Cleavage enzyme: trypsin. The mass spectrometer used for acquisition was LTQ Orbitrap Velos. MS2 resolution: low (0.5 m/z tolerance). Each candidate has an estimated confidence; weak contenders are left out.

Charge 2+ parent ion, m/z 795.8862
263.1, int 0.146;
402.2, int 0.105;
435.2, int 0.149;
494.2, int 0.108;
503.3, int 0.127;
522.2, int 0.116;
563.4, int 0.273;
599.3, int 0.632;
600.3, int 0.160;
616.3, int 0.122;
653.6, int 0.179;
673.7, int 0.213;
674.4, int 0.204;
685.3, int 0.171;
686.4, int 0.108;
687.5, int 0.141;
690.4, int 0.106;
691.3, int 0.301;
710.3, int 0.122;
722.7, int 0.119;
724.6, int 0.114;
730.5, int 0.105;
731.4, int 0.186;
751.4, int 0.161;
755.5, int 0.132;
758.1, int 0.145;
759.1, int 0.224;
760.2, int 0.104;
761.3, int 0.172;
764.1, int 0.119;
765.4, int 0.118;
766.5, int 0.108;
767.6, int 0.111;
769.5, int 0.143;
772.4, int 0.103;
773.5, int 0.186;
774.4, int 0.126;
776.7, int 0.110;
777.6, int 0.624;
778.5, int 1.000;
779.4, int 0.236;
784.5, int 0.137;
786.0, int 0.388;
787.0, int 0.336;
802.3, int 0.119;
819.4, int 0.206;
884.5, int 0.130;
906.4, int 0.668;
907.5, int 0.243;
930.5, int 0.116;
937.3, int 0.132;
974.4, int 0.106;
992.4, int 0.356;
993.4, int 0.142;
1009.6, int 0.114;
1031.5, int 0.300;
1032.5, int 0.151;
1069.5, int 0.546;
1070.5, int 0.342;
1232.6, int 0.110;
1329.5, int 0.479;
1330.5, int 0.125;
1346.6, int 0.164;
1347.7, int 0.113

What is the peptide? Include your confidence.
1. MLGGYYSQQQFLR - confident

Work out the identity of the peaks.
  906.4 y7
  1069.5 y8
  1070.5 y8 isotope
  691.3 y5
  563.4 y4
  907.5 y7 isotope
  819.4 y6
  685.3 b6
  1346.6 y11
  435.2 y3
  802.3 y6-NH3
  522.2 b5
  1347.7 y11 isotope
  1232.6 y9
  494.2 a5
  730.5 y12++
  772.4 b7

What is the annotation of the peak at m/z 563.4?
The signal at m/z 563.4 is annotated y4: the last 4 residues (QFLR), charge 1+.

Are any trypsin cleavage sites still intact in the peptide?
There are none.

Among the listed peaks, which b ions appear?
b5, b6 and b7.